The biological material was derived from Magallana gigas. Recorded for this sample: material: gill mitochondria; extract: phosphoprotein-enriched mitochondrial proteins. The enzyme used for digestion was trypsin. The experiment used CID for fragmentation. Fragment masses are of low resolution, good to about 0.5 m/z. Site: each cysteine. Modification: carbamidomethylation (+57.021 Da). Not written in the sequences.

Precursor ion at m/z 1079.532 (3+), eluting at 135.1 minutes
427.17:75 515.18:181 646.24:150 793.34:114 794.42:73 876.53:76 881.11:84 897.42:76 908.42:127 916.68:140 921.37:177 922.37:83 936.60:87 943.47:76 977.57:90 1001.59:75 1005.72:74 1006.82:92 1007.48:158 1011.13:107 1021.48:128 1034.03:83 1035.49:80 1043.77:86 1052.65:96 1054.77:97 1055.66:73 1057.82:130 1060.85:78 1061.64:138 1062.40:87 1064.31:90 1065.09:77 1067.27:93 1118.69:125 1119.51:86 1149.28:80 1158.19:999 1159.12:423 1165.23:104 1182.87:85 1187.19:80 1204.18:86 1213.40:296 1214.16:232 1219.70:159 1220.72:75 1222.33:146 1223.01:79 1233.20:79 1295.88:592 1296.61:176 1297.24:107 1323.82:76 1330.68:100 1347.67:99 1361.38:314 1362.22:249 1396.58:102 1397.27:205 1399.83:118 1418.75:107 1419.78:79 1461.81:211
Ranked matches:
- DGDRLNLLCGNGALEQTSSTLLNNQIYTR (confidence 90%)
Modified residues: only the fixed ones | Bonds covered: 7 of 28 | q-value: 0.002 | Neutral mass: 3235.574 Da | Residues whose order the peaks leave open: D1-R4, L5-L8, C9-S19, T20-L21, N24-I26, Y27-R29
Peak assignments:
427.17 75 b4-NH3
515.18 181 n/a
646.24 150 n/a
793.34 114 n/a
794.42 73 n/a
876.53 76 n/a
881.11 84 n/a
897.42 76 b8
908.42 127 y7
916.68 140 n/a
921.37 177 n/a
922.37 83 n/a
936.60 87 n/a
943.47 76 n/a
977.57 90 n/a
1001.59 75 b19++
1005.72 74 n/a
1006.82 92 n/a
1007.48 158 n/a
1011.13 107 n/a
1021.48 128 y8
1034.03 83 n/a
1035.49 80 n/a
1043.77 86 n/a
1052.65 96 n/a
1054.77 97 n/a
1055.66 73 n/a
1057.82 130 n/a
1060.85 78 n/a
1061.64 138 n/a
1062.40 87 n/a
1064.31 90 n/a
1065.09 77 n/a
1067.27 93 n/a
1118.69 125 n/a
1119.51 86 n/a
1149.28 80 n/a
1158.19 999 n/a
1159.12 423 n/a
1165.23 104 b22++
1182.87 85 n/a
1187.19 80 n/a
1204.18 86 n/a
1213.40 296 n/a
1214.16 232 n/a
1219.70 159 n/a
1220.72 75 n/a
1222.33 146 b23++
1223.01 79 n/a
1233.20 79 n/a
1295.88 592 n/a
1296.61 176 n/a
1297.24 107 n/a
1323.82 76 n/a
1330.68 100 n/a
1347.67 99 n/a
1361.38 314 n/a
1362.22 249 n/a
1396.58 102 n/a
1397.27 205 y25++
1399.83 118 b26++
1418.75 107 n/a
1419.78 79 n/a
1461.81 211 n/a